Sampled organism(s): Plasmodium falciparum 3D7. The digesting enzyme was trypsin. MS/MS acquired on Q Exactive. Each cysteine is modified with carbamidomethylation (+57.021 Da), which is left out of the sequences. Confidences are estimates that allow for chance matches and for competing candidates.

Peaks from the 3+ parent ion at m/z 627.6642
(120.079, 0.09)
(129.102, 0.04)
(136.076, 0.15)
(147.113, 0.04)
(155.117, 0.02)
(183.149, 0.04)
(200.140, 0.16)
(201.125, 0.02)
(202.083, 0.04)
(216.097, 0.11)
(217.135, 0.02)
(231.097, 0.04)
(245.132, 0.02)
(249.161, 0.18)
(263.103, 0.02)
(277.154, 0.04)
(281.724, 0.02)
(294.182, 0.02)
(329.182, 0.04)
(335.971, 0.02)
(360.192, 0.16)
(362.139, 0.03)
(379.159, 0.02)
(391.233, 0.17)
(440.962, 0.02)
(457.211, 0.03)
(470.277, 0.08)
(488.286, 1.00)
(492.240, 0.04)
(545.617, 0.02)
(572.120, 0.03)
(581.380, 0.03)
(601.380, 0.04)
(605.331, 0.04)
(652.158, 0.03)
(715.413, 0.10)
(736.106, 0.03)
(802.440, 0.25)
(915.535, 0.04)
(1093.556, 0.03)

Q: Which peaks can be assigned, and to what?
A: 147.113 -> y1 | 294.182 -> y2 | 391.233 -> y3 | 488.286 -> y4 | 601.380 -> y5 | 715.413 -> y6 | 802.440 -> y7 | 915.535 -> y8 | 277.154 -> b2 | 492.240 -> b4 | 605.331 -> b5 | 129.102 -> y1-H2O | 470.277 -> y4-H2O | 360.192 -> b3-H2O | 249.161 -> a2 | 202.083 -> internal-SN | 216.097 -> internal-TN | 217.135 -> internal-IM-CO | 231.097 -> internal-TE | 245.132 -> internal-IM | 329.182 -> internal-TNI | 362.139 -> internal-MTE | 379.159 -> internal-YTN | 120.079 -> F immonium | 136.076 -> Y immonium

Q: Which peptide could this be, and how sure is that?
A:
1. IYTNIMTEISNLPPFK (99%)

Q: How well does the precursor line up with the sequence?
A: The theoretical value, m/z 627.6657, yields a relative error of -2.4 ppm.

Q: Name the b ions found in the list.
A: b2, b4 and b5.

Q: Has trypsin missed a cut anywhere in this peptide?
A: Zero missed sites.